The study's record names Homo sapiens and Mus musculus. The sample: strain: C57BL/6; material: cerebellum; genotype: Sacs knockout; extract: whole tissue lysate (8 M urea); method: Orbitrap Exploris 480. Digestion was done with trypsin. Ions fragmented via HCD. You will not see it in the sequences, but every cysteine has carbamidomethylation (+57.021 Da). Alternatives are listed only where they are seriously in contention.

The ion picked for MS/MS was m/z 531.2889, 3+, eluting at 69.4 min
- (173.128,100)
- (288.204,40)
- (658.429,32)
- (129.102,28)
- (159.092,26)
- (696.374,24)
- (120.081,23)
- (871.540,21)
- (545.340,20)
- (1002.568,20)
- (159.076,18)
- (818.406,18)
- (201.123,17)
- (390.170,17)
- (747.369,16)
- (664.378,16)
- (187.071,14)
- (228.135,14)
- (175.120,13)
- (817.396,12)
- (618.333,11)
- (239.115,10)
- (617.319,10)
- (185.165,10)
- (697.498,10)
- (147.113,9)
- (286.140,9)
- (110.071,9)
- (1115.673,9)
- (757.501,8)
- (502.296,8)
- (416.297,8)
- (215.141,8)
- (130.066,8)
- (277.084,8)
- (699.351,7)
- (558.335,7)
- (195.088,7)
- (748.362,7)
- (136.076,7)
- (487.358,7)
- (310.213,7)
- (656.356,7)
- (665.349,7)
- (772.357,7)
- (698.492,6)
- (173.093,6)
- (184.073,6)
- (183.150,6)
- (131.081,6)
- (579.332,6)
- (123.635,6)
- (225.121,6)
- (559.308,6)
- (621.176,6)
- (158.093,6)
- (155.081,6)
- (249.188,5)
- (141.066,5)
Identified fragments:
| m/z | ion |
|---|---|
| 147.113 | y1 |
| 416.297 | y3 |
| 545.340 | y4 |
| 658.429 | y5 |
| 757.501 | y6 |
| 871.540 | y7 |
| 1002.568 | y8 |
| 1115.673 | y9 |
| 558.335 | y9^2 |
| 696.374 | y11^2 |
| 201.123 | b2 |
| 129.102 | y1-H2O |
| 664.378 | y11-CH4SO^2 |
| 173.128 | a2 |
| 390.170 | IM(ox)E internal |
Top candidate: SIM(ox)ELMNVLELRK 98%
Modifications: oxidation on M3
Formula: C68H122N18O21S2
Matched intensity: 43%
Backbone bonds with an ion: 9 of 12
Residues whose order the peaks leave open: S1-I2, M3-E4, L11-R12